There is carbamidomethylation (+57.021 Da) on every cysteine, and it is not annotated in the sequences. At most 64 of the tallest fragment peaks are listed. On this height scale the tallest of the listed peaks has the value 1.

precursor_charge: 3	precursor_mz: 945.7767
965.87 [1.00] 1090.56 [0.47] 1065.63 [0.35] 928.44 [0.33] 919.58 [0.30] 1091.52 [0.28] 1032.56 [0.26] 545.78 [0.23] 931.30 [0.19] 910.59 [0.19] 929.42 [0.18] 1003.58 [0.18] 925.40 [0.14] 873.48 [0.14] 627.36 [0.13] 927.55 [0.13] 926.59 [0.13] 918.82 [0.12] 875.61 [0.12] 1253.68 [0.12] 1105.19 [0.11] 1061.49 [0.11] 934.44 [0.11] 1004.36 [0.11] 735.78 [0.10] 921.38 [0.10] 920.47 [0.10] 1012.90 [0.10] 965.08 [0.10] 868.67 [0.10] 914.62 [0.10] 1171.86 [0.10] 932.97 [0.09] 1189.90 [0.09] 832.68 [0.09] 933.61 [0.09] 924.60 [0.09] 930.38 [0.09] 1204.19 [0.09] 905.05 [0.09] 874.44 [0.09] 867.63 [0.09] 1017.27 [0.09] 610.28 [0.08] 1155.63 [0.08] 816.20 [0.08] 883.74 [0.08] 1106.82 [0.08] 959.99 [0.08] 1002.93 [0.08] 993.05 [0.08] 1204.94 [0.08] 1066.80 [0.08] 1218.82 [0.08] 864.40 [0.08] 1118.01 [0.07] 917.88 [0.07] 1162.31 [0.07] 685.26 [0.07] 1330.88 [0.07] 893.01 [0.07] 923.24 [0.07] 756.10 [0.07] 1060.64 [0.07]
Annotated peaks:
  1090.56 y9
  545.78 y9^2
  1253.68 y10
  627.36 y10^2
  914.62 y15^2
  610.28 y15^3
  873.48 b14^2
  1003.58 b16^2
  1060.64 b17^2
  1118.01 b18^2
  864.40 b14-H2O^2
  1091.52 y9 13C
Proposed sequence: LYTEDWEADKALFYPYNDSPELR (high, 90%)
Modified residues: none
Calculated monoisotopic mass: 2834.3075 Da
Bond coverage: 6 of 22
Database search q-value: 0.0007
Order not shown by the fragments: L1-A8, D9-F13, P15-Y16, S19-R23

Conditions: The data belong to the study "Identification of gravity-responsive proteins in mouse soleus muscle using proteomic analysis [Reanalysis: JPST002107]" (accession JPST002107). Species of origin: Mus musculus. Conditions of this sample: strain: C57BL/6J; material: soleus muscle; treatment: hypergravity. Proteolysis: trypsin. The mass spectrometer used for acquisition was LTQ Orbitrap Elite. Fragment m/z values are accurate only to about 0.5.